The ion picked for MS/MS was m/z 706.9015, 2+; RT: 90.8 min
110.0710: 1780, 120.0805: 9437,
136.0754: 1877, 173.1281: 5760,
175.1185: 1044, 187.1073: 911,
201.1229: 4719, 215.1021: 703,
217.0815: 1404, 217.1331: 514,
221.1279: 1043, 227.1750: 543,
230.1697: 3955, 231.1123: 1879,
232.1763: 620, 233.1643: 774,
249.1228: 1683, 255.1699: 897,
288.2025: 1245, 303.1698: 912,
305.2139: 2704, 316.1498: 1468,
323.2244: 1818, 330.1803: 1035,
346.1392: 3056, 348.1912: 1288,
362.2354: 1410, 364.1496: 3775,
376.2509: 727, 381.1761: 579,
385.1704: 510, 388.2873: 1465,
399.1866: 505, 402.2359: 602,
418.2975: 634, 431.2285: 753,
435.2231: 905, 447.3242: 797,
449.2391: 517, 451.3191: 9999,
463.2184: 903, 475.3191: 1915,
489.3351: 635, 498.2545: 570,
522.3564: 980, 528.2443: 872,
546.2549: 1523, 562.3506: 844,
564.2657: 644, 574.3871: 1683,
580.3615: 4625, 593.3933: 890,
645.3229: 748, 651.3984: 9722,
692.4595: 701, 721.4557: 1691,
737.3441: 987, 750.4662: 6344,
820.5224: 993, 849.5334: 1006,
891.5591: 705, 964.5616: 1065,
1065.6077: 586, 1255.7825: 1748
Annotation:
ion	m/z
y(1)+	451.3191
y(2)+	580.3615
y(3)+	651.3984
y(4)+	750.4662
y(5)+	849.5334
y(6)+	964.5616
y(7)+	1065.6077
b(2)+	201.1229
b(3)+	348.1912
b(4)+	449.2391
b(5)+	564.2657
y(2)-H2O+	562.3506
b(3)-H2O+	330.1803
b(4)-H2O+	431.2285
b(5)-H2O+	546.2549
b(6)-H2O+	645.3229
a(2)+	173.1281
internal DV-CO	187.1073
internal DV	215.1021
internal TD	217.0815
internal FT-CO	221.1279
internal FT-H2O	231.1123
internal FT	249.1228
internal TDV	316.1498
internal FTD-H2O	346.1392
internal FTD	364.1496
internal FTDV	463.2184
F immonium	120.0805
tag ion	305.2139
First choice: SLFTDVVAEK(tmtpro)
Posterior probability: 99%
Mods: a TMTpro tag on K10
Precursor error: +0.1 ppm
Matched intensity: 68%
Backbone bonds with an ion: 8 of 9
Organism: Bos taurus
Order taken from the database: S1-L2

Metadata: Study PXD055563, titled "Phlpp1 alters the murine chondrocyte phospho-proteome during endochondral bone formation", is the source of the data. This sample is of Mus musculus origin. Conditions of this sample: material: chondrocytes; extract: total protein (unenriched); fraction: 10. Proteolysis was carried out with trypsin. The instrument was Orbitrap Fusion Lumos.